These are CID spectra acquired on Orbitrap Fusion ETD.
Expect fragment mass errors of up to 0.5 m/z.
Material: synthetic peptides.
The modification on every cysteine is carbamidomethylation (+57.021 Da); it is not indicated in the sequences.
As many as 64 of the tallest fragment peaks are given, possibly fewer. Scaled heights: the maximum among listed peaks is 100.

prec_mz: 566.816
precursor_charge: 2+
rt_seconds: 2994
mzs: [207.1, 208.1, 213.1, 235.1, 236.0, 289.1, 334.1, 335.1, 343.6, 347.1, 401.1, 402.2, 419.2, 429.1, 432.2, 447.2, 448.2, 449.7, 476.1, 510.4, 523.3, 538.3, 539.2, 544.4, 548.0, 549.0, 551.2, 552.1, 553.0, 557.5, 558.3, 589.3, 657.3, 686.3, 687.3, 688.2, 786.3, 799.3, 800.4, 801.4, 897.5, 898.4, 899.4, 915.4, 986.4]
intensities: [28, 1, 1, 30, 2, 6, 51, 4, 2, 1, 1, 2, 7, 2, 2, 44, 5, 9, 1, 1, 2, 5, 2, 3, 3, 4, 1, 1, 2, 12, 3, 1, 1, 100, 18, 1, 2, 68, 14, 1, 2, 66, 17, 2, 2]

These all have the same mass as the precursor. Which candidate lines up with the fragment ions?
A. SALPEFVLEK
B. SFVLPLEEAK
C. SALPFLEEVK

Choice B, SFVLPLEEAK.

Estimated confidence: very strong
Ion assignments:
207.1: a2
235.1: b2
334.1: b3
347.1: y3
419.2: a4
429.1: b4-H2O
447.2: b4
448.2: b4 isotope
449.7: y8++
476.1: y4
544.4: b5
557.5: parent-H2O++
657.3: b6
686.3: y6
687.3: y6 isotope
799.3: y7
800.4: y7 isotope
897.5: b8-H2O
898.4: y8
899.4: y8 isotope
986.4: b9